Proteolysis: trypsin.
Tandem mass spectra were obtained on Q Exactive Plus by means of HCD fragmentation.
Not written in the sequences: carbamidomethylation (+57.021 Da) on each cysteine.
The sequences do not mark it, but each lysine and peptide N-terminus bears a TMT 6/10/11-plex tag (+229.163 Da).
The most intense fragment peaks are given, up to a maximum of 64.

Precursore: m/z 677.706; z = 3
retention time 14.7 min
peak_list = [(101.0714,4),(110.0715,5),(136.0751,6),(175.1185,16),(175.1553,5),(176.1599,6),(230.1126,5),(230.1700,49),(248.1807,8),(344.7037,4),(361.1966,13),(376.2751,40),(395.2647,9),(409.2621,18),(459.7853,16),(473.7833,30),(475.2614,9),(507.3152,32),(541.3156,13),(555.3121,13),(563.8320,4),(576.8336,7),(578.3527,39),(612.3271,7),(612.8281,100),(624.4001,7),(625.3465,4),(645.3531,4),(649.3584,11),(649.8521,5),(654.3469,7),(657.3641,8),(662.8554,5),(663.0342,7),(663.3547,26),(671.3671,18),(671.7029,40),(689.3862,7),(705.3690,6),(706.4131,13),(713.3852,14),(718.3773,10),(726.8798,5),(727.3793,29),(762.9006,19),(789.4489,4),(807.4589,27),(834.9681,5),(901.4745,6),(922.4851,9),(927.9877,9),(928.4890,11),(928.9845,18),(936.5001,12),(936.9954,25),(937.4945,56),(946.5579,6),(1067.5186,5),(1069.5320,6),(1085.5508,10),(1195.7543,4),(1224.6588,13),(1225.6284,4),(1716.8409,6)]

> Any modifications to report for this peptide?
No reportable modification.

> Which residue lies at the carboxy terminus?
Lysine (K)

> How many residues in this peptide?
The peptide is 11 residues long.

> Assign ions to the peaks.
- y1, 376.2751
- y2, 507.3152
- y3, 578.3527
- y4, 706.4131
- y5, 807.4589
- y6, 922.4851
- y7, 1085.5508
- b3^2, 409.2621
- b4, 946.5579
- b4^2, 473.7833
- b5^2, 555.3121
- b6, 1224.6588
- b6^2, 612.8281
- b7^2, 663.3547
- b8^2, 727.3793
- b9^2, 762.9006
- y4-NH3, 689.3862
- y5-H2O, 789.4489
- b7-H2O^2, 654.3469
- b8-H2O^2, 718.3773
- parent-H2O^3, 671.7029
- int. TQ, 230.1126
- Q immonium, 101.0714
- Y immonium, 136.0751
- intact tag, 230.1700

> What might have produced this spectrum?
KTEEYDTQAMK 0.99

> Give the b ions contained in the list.
b3, b4, b5, b6, b7, b8 and b9.

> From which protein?
Lipid scramblase CLPTM1L (CLPTM1L, Q5ZKJ0), residues 392 to 402.

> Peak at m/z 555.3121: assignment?
mz=555.3121; ion=b5^2; description=the first 5 residues (KTEEY), charge 2+

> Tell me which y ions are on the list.
y1, y2, y3, y4, y5, y6 and y7.